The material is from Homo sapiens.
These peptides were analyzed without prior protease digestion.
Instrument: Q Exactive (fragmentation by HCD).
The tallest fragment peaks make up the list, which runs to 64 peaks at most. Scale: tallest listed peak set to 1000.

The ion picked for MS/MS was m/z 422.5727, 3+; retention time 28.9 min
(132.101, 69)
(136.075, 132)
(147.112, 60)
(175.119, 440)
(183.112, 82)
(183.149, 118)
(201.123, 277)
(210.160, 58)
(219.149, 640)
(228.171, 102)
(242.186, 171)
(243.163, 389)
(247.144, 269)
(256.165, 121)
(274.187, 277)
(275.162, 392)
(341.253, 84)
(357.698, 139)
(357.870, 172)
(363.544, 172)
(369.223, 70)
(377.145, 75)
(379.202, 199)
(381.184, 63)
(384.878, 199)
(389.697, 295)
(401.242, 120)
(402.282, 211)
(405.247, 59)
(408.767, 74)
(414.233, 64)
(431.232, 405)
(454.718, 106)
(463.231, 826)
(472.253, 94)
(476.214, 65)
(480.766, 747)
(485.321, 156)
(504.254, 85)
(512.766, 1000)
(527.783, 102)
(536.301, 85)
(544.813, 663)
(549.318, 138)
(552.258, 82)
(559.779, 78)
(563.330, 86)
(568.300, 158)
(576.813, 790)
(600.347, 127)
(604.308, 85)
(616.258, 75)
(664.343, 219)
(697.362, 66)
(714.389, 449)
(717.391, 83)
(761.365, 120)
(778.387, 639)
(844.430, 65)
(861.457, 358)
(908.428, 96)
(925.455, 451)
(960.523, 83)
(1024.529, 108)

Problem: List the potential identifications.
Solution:
1) IKVFNDM[Oxidation]KVR	high, 99%

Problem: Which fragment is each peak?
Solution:
175.119	y(1)+
274.187	y(2)+
402.282	y(3)+
549.318	y(4)+
275.162	y(4)++
664.343	y(5)+
778.387	y(6)+
389.697	y(6)++
925.455	y(7)+
463.231	y(7)++
1024.529	y(8)+
512.766	y(8)++
576.813	y(9)++
384.878	y(9)+++
242.186	b(2)+
341.253	b(3)+
717.391	b(6)+
485.321	y(4)-CH4SO+
243.163	y(4)-CH4SO++
600.347	y(5)-CH4SO+
714.389	y(6)-CH4SO+
761.365	y(6)-NH3+
357.698	y(6)-CH4SO++
381.184	y(6)-NH3++
861.457	y(7)-CH4SO+
908.428	y(7)-NH3+
431.232	y(7)-CH4SO++
454.718	y(7)-NH3++
960.523	y(8)-CH4SO+
480.766	y(8)-CH4SO++
504.254	y(8)-NH3++
544.813	y(9)-CH4SO++
568.300	y(9)-NH3++
401.242	precursor-CH4SO+++
219.149	internal VF-CO
228.171	internal KV
247.144	internal VF
377.145	internal FND
476.214	internal VFND